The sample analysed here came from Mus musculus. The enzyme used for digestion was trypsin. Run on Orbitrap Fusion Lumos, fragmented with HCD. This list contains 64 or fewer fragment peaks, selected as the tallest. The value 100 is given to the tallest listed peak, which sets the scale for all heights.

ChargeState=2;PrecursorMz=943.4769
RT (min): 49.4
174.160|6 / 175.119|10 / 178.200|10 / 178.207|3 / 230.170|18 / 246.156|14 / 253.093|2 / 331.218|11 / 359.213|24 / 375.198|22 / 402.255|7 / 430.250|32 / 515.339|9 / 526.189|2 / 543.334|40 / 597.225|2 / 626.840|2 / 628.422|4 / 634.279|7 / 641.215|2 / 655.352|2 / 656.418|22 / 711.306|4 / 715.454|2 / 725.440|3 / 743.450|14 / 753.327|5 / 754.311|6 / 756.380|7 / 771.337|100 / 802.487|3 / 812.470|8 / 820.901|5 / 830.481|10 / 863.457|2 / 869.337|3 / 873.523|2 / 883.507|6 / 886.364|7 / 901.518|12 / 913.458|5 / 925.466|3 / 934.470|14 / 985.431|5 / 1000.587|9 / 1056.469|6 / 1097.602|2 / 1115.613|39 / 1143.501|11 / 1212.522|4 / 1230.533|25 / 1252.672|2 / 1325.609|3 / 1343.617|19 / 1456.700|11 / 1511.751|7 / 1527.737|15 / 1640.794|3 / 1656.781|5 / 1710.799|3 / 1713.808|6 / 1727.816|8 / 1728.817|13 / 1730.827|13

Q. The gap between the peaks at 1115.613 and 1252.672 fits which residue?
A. Delta = 137.059; match: histidine (H) (residue mass 137.059).

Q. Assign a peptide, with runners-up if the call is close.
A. [+229.1629]-EALLSSAVDHGSDEAR - near certain, 99%

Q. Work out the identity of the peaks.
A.
| m/z | ion |
|---|---|
| 175.119 | y_1 |
| 230.170 | cleaved tag |
| 246.156 | y_2 |
| 253.093 | DH internal |
| 331.218 | a_1 |
| 359.213 | b_1 |
| 375.198 | y_3 |
| 402.255 | a_2 |
| 430.250 | b_2 |
| 515.339 | a_3 |
| 543.334 | b_3 |
| 626.840 | b_10++ |
| 628.422 | a_4 |
| 634.279 | y_6 |
| 655.352 | b_11++ |
| 656.418 | b_4 |
| 715.454 | a_5 |
| 725.440 | b_5-H2O |
| 743.450 | b_5 |
| 753.327 | y_7-H2O |
| 754.311 | y_7-NH3 |
| 756.380 | b_13++ |
| 771.337 | y_7 |
| 802.487 | a_6 |
| 812.470 | b_6-H2O |
| 820.901 | b_14++ |
| 830.481 | b_6 |
| 869.337 | y_8-NH3 |
| 873.523 | a_7 |
| 883.507 | b_7-H2O |
| 886.364 | y_8 |
| 901.518 | b_7 |
| 934.470 | prec-H2O++ |
| 985.431 | y_9 |
| 1000.587 | b_8 |
| 1056.469 | y_10 |
| 1097.602 | b_9-H2O |
| 1115.613 | b_9 |
| 1143.501 | y_11 |
| 1212.522 | y_12-H2O |
| 1230.533 | y_12 |
| 1252.672 | b_10 |
| 1325.609 | y_13-H2O |
| 1343.617 | y_13 |
| 1456.700 | y_14 |
| 1511.751 | b_13 |
| 1527.737 | y_15 |
| 1640.794 | b_14 |